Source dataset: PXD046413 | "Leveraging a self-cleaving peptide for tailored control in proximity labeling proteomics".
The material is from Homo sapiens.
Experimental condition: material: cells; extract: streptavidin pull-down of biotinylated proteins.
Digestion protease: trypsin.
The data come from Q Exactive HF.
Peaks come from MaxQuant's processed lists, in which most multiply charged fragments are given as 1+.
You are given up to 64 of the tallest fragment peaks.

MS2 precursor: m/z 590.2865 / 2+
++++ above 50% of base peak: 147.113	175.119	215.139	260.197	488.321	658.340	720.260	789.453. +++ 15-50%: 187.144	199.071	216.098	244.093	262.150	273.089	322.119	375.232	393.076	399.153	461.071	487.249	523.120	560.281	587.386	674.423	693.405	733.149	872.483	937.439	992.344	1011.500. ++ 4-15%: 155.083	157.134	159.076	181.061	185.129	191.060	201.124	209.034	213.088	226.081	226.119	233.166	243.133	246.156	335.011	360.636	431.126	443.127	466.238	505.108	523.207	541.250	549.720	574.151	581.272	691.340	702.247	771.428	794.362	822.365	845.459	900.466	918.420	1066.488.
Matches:
  NEM(+15.99)DSVIISR (near certain)
PTMs: oxidation on M3 | Chemical formula: C47H82N14O19S | Monoisotopic mass: 1178.5601 Da | Error: -1.4 ppm | Backbone bonds with an ion: 8 of 9 | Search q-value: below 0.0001 | Order not fixed by the main ion series: N1-E2
What each peak is: y1 = 175.12, y2 = 262.15, y3 = 375.23, y4 = 488.32, y5 = 587.39, y6 = 674.42, y7 = 789.45, b2 = 244.09, b8 = 918.42, y7-H2O = 771.43, y8-CH4SO = 872.48, b2-H2O = 226.08, a2 = 216.10, precursor-H2O++ = 581.27